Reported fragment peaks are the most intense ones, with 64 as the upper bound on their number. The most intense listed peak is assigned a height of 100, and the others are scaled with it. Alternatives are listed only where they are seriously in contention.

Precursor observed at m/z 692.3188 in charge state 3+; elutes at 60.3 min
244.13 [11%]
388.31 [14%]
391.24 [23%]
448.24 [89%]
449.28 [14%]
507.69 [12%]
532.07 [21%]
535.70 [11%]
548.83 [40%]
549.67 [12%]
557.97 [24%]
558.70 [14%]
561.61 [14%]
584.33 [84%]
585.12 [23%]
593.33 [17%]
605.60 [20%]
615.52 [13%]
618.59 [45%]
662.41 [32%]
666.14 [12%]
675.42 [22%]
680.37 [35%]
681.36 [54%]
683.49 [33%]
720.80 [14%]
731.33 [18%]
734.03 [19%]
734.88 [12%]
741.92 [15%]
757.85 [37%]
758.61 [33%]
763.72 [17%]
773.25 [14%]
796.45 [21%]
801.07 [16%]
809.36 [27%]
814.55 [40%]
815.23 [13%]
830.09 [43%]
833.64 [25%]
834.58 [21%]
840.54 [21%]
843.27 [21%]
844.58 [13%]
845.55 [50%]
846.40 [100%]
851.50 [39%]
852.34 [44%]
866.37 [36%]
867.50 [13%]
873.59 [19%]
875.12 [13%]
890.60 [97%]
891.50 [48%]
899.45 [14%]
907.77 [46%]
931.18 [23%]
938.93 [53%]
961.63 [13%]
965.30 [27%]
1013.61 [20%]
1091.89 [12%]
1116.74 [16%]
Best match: DQEM[Oxidation]AAGFFTAGSQGLGPFK
Probability correct: 99%
PTMs: oxidation on M4
Formula: C92H135N23O30S
Calculated mass: 2073.9466 Da
Precursor error: -5.8 ppm
Explained intensity: 46%
Organism: Homo sapiens
Residues the ladder does not order: D1-Q2, M4-A6, G7-F8, S13-Q14, P18-F19
Interpreted peaks:
b2+: 244.13
y3+: 391.24
y4+: 448.24
y4+ isotope: 449.28
y11++: 532.07
b10-H2O++: 548.83
b10++: 557.97
y5+: 561.61
b11-H2O++: 584.33
b11++: 593.33
y12++: 605.60
y6+: 618.59
b6+: 662.41
b15++: 757.85
b16++: 814.55
y8+: 833.64
b17++ or y17-H2O++: 843.27
y17++: 852.34
b8+: 866.37
b8+ isotope: 867.50
y9-NH3+: 873.59
y9+: 890.60
y10+: 961.63
b19++: 965.30
b9+: 1013.61

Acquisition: The sample was obtained from Homo sapiens. The enzyme used for digestion was trypsin. Fragment spectra were generated by CID and measured on LTQ Orbitrap Velos. Fragments were measured at unit resolution, so match them within 0.5 m/z.